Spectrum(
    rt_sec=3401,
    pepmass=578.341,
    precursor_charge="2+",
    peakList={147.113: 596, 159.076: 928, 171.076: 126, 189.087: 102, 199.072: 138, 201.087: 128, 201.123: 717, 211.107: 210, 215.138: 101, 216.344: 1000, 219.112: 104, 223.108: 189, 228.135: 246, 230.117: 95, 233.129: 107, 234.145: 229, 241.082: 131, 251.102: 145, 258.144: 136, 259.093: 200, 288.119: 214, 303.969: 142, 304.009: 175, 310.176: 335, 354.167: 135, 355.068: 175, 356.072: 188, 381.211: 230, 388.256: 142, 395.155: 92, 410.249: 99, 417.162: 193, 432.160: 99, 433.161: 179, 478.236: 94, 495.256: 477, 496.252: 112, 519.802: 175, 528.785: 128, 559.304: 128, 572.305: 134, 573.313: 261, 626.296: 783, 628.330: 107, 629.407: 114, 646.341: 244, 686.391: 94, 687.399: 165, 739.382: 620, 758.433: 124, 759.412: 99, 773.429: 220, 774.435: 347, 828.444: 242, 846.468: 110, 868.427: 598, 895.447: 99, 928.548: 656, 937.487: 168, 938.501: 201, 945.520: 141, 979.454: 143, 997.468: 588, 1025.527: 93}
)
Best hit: VQGLELQQIK (95%)
Modified residues: none | Monoisotopic mass: 1154.6659 Da | Precursor neutral mass: 1154.667 Da
Fragment annotation: {"y8": 928.548, "y1": 147.113, "b2": 228.135, "b4-17": 381.211, "b2-17": 211.107, "y9-18^2+": 519.802, "y3": 388.256, "y6": 758.433, "y5": 629.407}

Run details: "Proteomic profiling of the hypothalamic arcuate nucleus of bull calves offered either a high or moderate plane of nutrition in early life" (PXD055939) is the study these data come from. The sample was prepared from Bos taurus. Conditions of this sample: material: hypothalamic arcuate nucleus. The digestion used trypsin. Instrument and fragmentation method: Q Exactive HF, HCD.